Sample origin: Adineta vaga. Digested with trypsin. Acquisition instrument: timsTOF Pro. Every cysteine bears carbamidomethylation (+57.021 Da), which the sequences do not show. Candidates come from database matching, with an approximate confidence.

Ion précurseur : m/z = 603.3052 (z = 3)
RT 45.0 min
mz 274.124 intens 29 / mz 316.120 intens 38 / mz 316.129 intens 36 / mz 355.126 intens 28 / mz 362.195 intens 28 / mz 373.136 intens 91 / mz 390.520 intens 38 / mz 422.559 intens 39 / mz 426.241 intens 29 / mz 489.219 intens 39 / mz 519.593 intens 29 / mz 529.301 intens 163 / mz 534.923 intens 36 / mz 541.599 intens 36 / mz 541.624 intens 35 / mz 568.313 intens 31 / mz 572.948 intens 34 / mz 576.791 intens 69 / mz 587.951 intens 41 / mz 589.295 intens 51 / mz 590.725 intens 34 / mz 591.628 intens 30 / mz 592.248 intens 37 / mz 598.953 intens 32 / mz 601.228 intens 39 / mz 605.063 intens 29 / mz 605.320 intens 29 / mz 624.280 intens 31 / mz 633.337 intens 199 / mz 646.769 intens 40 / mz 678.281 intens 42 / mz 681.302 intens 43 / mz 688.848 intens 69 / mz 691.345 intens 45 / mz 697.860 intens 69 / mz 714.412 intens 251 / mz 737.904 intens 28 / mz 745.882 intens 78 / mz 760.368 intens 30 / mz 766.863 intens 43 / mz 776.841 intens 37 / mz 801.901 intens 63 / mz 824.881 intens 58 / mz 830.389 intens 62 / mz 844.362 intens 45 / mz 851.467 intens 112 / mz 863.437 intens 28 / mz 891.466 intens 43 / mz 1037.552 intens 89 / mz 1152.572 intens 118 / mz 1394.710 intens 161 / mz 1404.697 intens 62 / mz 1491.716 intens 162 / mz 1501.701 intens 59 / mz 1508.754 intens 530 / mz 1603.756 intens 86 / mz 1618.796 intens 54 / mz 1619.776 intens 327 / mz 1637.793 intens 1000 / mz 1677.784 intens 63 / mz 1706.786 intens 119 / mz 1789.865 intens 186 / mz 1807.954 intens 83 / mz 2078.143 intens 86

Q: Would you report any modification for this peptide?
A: No, none.

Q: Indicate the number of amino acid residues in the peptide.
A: Its length is 16 residues.

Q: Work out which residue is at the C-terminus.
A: K, lysine.

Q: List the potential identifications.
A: GIENELDWHGKPLGDK
Conf.: 99%

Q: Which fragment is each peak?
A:
m/z 529.301: y5
m/z 714.412: y7 +GK
m/z 851.467: y8 +H
m/z 426.241: y8^2+
m/z 1037.552: y9 +W
m/z 1152.572: y10 +D
m/z 576.791: y10^2+
m/z 633.337: y11^2+ +L
m/z 1394.710: y12 +E
m/z 697.860: y12^2+
m/z 1508.754: y13 +N
m/z 1637.793: y14 +E
m/z 688.848: y12-H2O^2+
m/z 1491.716: y13-NH3
m/z 745.882: y13-H2O^2+
m/z 1619.776: y14-H2O
m/z 355.126: int(ENE-H2O)
m/z 373.136: int(ENE)

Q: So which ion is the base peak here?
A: The signal at m/z 1637.793 corresponds to y14, namely the last 14 residues (ENELDWHGKPLGDK), charge 1+.

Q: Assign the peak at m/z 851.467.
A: At m/z 851.467: y8, corresponding to the last 8 residues (HGKPLGDK), charge 1+.

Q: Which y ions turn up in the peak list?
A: y5, y7, y8, y9, y10, y11, y12, y13 and y14.